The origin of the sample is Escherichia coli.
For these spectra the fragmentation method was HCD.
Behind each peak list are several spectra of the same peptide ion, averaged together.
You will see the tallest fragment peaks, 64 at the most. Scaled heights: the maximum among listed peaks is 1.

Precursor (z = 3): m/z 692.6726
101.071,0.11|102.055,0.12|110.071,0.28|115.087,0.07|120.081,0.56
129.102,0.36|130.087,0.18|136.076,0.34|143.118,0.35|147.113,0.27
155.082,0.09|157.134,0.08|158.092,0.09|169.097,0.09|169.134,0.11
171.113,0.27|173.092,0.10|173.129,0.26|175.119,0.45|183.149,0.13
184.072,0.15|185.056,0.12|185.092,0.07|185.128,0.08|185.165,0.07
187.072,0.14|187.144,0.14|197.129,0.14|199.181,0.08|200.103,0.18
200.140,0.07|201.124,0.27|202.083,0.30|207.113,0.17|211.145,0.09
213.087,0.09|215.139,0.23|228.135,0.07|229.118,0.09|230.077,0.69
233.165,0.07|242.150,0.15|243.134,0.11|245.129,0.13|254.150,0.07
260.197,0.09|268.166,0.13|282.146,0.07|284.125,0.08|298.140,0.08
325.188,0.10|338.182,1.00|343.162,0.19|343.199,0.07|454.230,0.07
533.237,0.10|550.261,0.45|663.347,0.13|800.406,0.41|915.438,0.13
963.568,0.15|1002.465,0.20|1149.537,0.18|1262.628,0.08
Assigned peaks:
102.055: immonium E
110.071: immonium H
120.081: immonium F
136.076: immonium Y
143.118: int(GL-CO)
155.082: int(AT-H2O)
157.134: int(LA-CO)
158.092: y1-NH3
171.113: int(GL)
173.092: int(AT)
175.119: y1
183.149: int(IP-CO)
185.092: int(PD-CO)
185.128: int(LA)
187.072: int(EG)
187.144: int(TL-CO)
197.129: int(TL-H2O)
201.124: int(DI-CO)
202.083: a2
211.145: int(IP)
213.087: int(PD)
215.139: int(TL)
229.118: int(DI)
230.077: b2
242.150: int(GLA)
243.134: int(IE)
338.182: y2
343.162: b3
343.199: int(GLAT)
533.237: y4-NH3
550.261: y4
663.347: y5
800.406: y6
915.438: y7
1002.465: y8
1149.537: y9
1262.628: y10
Interpretation: NDIEGLATLFSN[Deamidated]HIPDYR
Estimated confidence: secure, 99%
Mods: deamidation on N12 | Formula: C92H138N24O31 | Calculated monoisotopic mass: 2074.9960 Da | Backbone bonds with an ion: 11 of 17